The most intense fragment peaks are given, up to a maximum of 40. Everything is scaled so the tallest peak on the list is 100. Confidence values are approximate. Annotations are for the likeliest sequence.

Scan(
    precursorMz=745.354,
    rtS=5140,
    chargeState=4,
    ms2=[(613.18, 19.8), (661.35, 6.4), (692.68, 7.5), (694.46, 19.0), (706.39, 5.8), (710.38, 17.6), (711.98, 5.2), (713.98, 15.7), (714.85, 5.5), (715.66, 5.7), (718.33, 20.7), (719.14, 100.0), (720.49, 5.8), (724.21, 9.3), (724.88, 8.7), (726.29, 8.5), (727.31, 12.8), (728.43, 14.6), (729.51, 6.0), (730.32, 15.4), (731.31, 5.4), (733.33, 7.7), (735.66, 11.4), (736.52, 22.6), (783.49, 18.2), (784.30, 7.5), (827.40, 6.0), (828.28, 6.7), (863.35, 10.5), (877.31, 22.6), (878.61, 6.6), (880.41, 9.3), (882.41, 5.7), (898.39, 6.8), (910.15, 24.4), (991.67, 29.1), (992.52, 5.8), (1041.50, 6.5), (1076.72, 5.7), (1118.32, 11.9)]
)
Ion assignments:
- 613.18: y4
- 726.29: y5
- 827.40: y6
- 898.39: y7
- 720.49: b12^2
- 910.15: b15^2
- 991.67: b16^2
- 694.46: b17^3
- 1076.72: b18^2
- 880.41: y7-18
Ranked matches: {"(cam)-LDHYEKPELSLGSYEYVATLDYC(cam)R": 0.20, "LDH(cam)YEKPELSLGSYEYVATLDYC(cam)R": 0.05}
Precursor neutral mass: 2977.387 Da

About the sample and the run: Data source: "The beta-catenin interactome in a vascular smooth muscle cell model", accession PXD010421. Derived from Rattus norvegicus. Sample details: strain: A10 (ATCC CRL-1476); material: aortic vascular smooth muscle cells; medium: high glucose DMEM with 10% fetal bovine serum; treatment: rabbit serum control pull-down; extract: immunoprecipitate eluate. Digestion: trypsin. Instrument: LTQ Orbitrap Elite; fragmentation: CID. Fragment masses are of low resolution, good to about 0.5 m/z.